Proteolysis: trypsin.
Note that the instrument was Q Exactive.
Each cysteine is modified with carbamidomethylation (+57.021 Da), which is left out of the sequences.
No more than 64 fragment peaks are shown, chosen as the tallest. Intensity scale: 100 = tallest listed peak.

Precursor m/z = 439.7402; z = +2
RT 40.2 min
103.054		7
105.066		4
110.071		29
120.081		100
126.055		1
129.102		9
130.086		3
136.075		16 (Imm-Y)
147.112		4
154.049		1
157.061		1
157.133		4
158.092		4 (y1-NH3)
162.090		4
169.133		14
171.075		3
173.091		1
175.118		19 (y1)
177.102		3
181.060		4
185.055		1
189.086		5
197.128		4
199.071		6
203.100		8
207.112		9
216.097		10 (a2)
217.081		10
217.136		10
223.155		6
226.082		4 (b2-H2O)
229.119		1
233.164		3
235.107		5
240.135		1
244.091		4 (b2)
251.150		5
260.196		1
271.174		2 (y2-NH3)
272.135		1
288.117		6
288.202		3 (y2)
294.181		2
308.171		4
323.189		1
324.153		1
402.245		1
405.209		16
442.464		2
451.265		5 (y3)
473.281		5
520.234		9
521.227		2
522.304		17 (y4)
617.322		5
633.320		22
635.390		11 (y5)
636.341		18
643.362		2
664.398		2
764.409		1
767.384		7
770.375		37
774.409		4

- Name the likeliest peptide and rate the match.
  NELAYIR (0.98)
Apparently also in the isolation window: FSEALHIDTER, charge 3, m/z 439.89; its peaks: 235.107 (b2), 405.209 (y3), 520.234 (y4), 633.320 (y5), 770.375 (y6)